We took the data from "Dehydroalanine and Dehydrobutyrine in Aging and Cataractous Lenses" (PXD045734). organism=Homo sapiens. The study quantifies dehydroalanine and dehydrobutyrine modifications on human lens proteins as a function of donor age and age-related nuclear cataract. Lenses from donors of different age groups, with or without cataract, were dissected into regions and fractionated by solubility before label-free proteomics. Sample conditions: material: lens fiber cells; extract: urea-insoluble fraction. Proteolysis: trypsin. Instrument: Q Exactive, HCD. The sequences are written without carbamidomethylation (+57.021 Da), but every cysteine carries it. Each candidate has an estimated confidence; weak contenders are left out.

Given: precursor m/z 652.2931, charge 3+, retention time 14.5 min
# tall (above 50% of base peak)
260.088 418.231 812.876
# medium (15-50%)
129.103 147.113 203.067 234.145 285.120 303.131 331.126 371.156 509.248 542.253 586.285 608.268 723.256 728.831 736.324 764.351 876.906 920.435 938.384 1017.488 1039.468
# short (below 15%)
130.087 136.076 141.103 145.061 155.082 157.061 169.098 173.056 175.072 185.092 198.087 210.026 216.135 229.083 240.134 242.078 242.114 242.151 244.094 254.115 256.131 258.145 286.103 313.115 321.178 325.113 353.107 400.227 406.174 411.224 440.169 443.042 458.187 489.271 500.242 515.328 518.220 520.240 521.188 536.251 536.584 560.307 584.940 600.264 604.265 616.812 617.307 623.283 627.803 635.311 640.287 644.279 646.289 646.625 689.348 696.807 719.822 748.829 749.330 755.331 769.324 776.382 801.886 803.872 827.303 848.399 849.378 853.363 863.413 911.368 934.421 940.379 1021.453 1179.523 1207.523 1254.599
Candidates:
  SDGAPASDSKPGSSEAAPSSK with a sodium ion in place of a proton (+21.982 Da) (unlocalised), probability 0.90
Protein's organism: Homo sapiens; Neutral mass: 1953.857 Da
Matched peaks: {"b3": 260.088, "y17++": 812.876, "y4": 418.231, "y11++": 509.248, "y1-H2O": 129.103, "b10": 938.384, "b2": 203.067, "a4": 303.131, "b4": 331.126, "y11": 1017.488, "b8": 723.256, "y2": 234.145, "y15++": 728.831, "y10": 920.435, "y16++": 764.351, "y1": 147.113, "y19++": 876.906, "internal PASD(na)SK": 608.268, "p-H2O+++ M+1": 646.625, "internal AP": 169.098, "y17-H2O++": 803.872, "internal AP-CO": 141.103, "y2-H2O": 216.135, "y19+++": 584.940, "a2": 175.072, "b4-H2O": 313.115, "y6": 560.307, "p-H2O+++": 646.289, "y8": 776.382, "y1-NH3": 130.087, "y5": 489.271, "internal PGSSE": 458.187, "y11-H2O++": 500.242, "y9": 863.413, "y3": 321.178, "y20+++": 623.283, "internal PG": 155.082, "b3-H2O": 242.078, "internal DGA": 244.094, "y7": 689.348, "internal DG": 173.056, "internal PAS": 256.131, "b17++": 769.324, "internal APA": 240.134, "y20++": 934.421, "b11++": 518.220, "y18++": 848.399, "internal PS": 185.092, "y15-H2O++": 719.822, "internal PGS": 242.114, "internal GS": 145.061, "y13++": 616.812}